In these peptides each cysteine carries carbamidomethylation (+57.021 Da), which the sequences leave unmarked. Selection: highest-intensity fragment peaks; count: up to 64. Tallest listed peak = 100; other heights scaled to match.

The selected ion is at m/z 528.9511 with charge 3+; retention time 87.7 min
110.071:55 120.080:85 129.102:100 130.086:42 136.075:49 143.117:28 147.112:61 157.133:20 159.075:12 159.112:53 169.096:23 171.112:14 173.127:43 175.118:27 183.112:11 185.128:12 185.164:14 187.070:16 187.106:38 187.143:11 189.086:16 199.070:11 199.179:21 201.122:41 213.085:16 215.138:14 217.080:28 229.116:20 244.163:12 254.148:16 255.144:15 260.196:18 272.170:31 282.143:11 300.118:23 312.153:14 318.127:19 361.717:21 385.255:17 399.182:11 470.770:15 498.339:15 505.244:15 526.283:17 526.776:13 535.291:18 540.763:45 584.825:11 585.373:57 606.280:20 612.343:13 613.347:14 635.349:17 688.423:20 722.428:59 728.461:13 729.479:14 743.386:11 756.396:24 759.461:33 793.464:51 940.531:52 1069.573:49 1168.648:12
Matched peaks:
- y1 +R, 175.118
- y2 +P, 272.170
- y3 +L, 385.255
- y4 +I, 498.339
- y5 +S, 585.373
- y6 +H, 722.428
- y6++, 361.717
- y7 +A, 793.464
- y8 +F, 940.531
- y8++, 470.770
- y9 +E, 1069.573
- y9++, 535.291
- y10 +V, 1168.648
- y10++, 584.825
- y11++ +T, 635.349
- y13++ +SE, 743.386
- b2 +VS, 187.106
- y2-NH3, 255.144
- y9-H2O++, 526.283
- y9-NH3++, 526.776
- b2-H2O, 169.096
- b4-H2O, 399.182
- a2, 159.112
- int. TV-CO, 173.127
- int. TV-H2O, 183.112
- int. SE-CO, 189.086
- int. SE-H2O, 199.070
- int. TV, 201.122
- int. SE, 217.080
- int. VE, 229.116
- int. SET-H2O, 300.118
- int. SET, 318.127
- immonium H, 110.071
- immonium F, 120.080
Hits: {"VSETVEFAHSILPR": "99%"}
Elemental formula: C71H113N19O22
Error: +0.5 ppm
Explained intensity: 58%
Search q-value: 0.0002

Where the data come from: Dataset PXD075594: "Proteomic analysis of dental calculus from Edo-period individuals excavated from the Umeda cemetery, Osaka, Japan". Experimental condition: organism: Homo sapiens; material: dental calculus (archaeological). Proteins were digested with trypsin. How were the spectra acquired? On Q Exactive Plus, using HCD.